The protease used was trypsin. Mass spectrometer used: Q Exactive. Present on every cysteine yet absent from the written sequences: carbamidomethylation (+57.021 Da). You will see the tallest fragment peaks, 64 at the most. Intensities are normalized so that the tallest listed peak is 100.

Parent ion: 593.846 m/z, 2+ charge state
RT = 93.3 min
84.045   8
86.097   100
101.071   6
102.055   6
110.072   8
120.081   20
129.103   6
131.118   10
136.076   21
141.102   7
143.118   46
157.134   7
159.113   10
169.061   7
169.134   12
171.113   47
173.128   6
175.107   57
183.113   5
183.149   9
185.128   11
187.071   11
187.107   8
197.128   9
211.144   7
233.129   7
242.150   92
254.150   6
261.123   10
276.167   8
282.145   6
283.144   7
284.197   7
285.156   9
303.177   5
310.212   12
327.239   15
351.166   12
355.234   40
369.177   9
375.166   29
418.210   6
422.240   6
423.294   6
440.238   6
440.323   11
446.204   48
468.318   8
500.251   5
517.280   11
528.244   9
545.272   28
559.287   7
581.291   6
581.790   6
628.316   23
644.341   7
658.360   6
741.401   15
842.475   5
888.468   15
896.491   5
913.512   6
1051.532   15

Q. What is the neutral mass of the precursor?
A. By the relation M = (m/z − 1.00728) × 2, M is 1185.677 Da.

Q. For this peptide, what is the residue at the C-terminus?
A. G = glycine.

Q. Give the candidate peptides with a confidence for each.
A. {"GIALLPYNAVVG": "99%"}

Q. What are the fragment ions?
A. 86.097 is immonium L/I | 242.150 is b3 | 175.107 is y2 | 446.204 is int PYNA | 171.113 is b2 | 143.118 is a2 | 355.234 is b4 | 375.166 is int PYN | 545.272 is int PYNAV | 136.076 is immonium Y | 327.239 is a4 | 440.323 is a5 | 185.128 is int IA | 261.123 is int PY | 183.149 is int LP-CO | 285.156 is int NAV | 468.318 is b5 | 211.144 is int LP | 233.129 is int PY-CO | 157.134 is int IA-CO | 644.341 is int PYNAVV | 913.512 is b9 | 842.475 is b8 | 896.491 is b9-NH3
Probable second peptide in the scan: EGLSVLQYFISTHGAR (3+, m/z 593.31): 187.071 is b2 | 303.177 is y3 | 440.238 is y4 | 628.316 is y6 | 741.401 is y7 | 888.468 is y8 | 1051.532 is y9